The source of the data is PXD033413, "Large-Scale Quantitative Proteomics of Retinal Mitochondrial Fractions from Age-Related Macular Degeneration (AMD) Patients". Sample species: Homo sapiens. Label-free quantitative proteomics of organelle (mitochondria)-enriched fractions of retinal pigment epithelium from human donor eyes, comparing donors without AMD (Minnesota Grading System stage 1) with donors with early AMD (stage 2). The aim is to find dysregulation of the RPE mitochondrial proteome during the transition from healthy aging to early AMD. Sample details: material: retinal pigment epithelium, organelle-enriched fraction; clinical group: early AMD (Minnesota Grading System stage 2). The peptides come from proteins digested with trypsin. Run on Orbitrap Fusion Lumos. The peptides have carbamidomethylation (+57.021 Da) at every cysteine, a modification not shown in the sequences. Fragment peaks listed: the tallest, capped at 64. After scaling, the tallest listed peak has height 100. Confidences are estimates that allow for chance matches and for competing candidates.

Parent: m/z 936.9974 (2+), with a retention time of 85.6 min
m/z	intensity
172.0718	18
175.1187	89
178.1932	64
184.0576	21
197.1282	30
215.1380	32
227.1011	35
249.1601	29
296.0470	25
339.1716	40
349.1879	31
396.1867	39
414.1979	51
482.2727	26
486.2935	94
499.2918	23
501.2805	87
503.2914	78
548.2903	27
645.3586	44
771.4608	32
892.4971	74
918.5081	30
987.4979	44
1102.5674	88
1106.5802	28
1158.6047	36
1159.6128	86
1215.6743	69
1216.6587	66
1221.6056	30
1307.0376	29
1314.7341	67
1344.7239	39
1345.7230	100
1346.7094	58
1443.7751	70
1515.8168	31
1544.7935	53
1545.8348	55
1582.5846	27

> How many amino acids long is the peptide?
Length: 16 residues.

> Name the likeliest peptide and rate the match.
AEKTEVLSEDLLQIER, probability 0.99

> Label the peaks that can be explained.
y1+ 175.1187, y6+ 771.4608, b9+ 987.4979, y9+ 1102.5674, y10+ 1215.6743, y11+ 1314.7341, y12+ 1443.7751, y13+ 1544.7935

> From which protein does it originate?
Rho GTPase-activating protein 17 (ARHGAP17, Q68EM7), residues 19 to 34.

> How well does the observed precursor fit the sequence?
The calculated m/z equals 936.9993; accordingly, the error equals -2.0 ppm.

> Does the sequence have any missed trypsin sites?
Cleavage did not occur after K3; the total is 1.

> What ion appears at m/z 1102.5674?
m/z 1102.5674: y9+, the last 9 residues (SEDLLQIER), charge 1+.